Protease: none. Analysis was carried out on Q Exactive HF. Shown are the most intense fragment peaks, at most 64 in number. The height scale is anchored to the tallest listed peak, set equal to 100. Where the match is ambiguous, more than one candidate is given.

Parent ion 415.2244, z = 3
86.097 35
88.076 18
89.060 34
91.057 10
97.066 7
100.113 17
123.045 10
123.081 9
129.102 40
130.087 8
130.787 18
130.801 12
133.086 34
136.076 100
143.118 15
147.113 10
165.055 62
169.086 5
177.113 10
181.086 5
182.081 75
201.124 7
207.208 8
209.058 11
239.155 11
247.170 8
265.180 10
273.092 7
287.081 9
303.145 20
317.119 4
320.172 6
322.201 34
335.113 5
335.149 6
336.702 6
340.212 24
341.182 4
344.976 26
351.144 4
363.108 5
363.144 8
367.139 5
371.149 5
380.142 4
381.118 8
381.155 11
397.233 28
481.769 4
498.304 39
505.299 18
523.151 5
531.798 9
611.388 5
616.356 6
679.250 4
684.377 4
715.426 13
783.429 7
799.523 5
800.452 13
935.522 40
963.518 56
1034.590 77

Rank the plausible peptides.
1. YRPVRQYVY - very strong, 99%

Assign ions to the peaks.
136.08 is Y immonium; 182.08 is y_1; 303.15 is b_2-17; 320.17 is b_2; 336.70 is b_5(2+); 531.80 is b_8(2+); 783.43 is b_6-17; 800.45 is b_6; 935.52 is a_7; 963.52 is b_7

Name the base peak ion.
Ion Y immonium is the peak at m/z 136.076: the immonium ion of tyrosine.

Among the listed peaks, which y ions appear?
y1.

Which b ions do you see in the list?
b2, b5, b6, b7 and b8.

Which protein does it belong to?
Constitutive coactivator of PPAR-gamma-like protein 1 (FAM120A, Q9NZB2), residues 602 to 610.